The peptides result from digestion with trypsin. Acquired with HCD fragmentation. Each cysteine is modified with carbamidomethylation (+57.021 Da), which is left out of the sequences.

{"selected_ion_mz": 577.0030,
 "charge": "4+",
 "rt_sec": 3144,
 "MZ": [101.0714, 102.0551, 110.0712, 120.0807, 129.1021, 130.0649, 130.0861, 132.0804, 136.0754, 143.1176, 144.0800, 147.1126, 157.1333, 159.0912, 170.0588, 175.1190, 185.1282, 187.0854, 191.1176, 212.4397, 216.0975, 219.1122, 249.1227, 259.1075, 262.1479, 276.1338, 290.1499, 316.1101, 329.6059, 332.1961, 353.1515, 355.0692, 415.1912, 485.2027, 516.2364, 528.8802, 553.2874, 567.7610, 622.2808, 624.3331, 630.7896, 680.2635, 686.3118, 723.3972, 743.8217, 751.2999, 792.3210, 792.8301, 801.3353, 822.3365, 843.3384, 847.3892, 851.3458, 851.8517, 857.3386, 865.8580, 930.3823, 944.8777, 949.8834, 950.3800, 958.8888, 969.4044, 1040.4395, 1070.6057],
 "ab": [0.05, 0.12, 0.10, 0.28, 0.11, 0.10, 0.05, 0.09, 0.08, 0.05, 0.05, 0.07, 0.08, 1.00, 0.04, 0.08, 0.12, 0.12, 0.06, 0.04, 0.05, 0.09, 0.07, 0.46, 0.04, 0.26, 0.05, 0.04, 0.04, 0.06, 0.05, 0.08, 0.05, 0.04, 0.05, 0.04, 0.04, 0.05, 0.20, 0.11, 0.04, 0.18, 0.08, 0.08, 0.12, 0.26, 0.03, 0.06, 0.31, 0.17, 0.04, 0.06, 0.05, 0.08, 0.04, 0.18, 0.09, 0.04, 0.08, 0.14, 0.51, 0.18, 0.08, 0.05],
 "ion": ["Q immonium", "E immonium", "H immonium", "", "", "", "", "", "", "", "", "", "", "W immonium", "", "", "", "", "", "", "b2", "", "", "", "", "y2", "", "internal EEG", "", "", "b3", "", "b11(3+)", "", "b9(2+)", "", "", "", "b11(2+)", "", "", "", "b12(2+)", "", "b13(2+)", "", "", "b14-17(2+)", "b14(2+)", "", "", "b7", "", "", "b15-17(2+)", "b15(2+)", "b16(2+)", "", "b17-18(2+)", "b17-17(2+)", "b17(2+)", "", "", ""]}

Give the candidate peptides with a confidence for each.
SQHSNHRPSPDQDDEEGIWA
Match confidence: 99%

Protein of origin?
ERC protein 2 (Erc2, Q6PH08, Mus musculus), residues 938 to 957; the same sequence is also encoded elsewhere (other genes: 1).